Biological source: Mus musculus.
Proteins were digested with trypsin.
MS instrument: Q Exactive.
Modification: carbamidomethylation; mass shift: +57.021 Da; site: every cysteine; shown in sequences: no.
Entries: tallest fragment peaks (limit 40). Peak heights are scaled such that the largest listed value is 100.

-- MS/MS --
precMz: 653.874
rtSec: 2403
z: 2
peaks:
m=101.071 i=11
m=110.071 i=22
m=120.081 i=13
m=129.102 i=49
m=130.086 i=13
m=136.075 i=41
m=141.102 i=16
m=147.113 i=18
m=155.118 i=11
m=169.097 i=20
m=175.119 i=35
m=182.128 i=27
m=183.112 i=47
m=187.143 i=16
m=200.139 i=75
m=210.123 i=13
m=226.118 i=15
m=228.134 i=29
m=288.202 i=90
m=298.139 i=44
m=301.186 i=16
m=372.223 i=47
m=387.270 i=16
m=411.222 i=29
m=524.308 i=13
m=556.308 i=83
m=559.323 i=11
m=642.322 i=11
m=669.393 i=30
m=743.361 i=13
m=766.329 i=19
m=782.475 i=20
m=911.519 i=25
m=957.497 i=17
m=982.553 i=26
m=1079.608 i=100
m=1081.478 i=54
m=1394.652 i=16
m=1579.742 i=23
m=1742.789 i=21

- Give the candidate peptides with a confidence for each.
  QVPAEILPSPQK, 0.99

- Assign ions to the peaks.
  y10: 1079.61
y5: 556.31
a2: 200.14
y1-18: 129.10
y3: 372.22
internal-PAE: 298.14
y6: 669.39
internal-PAEI: 411.22
b2: 228.13
y9: 982.55
y8: 911.52
internal-PA: 169.10
y7: 782.48
y1: 147.11
internal-PA-28: 141.10
internal-PQ: 226.12
y1-17: 130.09
internal-PAEIL: 524.31
b2-18: 210.12
a1: 101.07

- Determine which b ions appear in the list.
  b2.